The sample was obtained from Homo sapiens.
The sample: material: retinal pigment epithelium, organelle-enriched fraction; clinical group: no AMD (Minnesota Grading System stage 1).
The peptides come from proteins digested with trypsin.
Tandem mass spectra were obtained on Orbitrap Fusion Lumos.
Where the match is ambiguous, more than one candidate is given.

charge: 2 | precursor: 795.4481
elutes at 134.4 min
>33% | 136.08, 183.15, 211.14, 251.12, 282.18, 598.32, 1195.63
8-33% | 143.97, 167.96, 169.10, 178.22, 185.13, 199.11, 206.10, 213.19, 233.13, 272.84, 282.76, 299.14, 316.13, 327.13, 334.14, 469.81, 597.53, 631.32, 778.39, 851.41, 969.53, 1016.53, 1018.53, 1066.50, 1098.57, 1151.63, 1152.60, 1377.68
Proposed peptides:
#1 IAPIPEGSAFFILSK (confidence 90%)
Mods: none
Error: -3.0 ppm
Explained intensity: 24%
Bonds covered: 5 of 14
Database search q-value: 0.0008
Source protein: Voltage-dependent L-type calcium channel subunit alpha-1D (CACNA1D, Q01668)
Residues: 857-871
Annotation:
969.53  y9
1098.57  y10
1195.63  y11
598.32  y11(2+)
185.13  b2
282.18  b3